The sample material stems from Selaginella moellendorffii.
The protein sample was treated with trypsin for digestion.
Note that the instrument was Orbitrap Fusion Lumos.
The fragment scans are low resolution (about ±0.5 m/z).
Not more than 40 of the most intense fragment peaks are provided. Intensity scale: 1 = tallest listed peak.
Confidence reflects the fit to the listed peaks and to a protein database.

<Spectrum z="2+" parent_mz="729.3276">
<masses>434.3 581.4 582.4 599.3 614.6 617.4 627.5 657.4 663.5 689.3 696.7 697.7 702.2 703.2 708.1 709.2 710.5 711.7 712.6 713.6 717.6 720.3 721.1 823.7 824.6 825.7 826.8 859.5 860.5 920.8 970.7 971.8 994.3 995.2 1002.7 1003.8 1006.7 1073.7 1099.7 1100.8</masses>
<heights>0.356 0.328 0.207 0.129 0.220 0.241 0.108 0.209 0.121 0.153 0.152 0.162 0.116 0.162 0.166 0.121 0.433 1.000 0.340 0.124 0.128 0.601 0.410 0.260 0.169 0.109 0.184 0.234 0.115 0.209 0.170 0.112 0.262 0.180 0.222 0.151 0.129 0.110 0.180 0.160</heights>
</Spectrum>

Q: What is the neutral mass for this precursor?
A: Multiplying (m/z − 1.00728) by 2 gives a neutral mass of 1456.641 Da.

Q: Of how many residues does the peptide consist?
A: The peptide has 12 residues.

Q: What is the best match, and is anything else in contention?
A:
1. ETQEM[Oxidation]LEFSAEK - secure, 99%

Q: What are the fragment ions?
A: 434.3 [y4]; 581.4 [y5]; 614.6 [y10²⁺]; 617.4 [b5-H2O]; 710.5 [y6]; 720.3 [precursor-H2O²⁺]; 823.7 [y7]; 824.6 [y7 M+1]; 859.5 [b7-H2O]; 970.7 [y8]; 971.8 [y8 M+1]; 1006.7 [b8-H2O]; 1099.7 [y9]; 1100.8 [y9 M+1]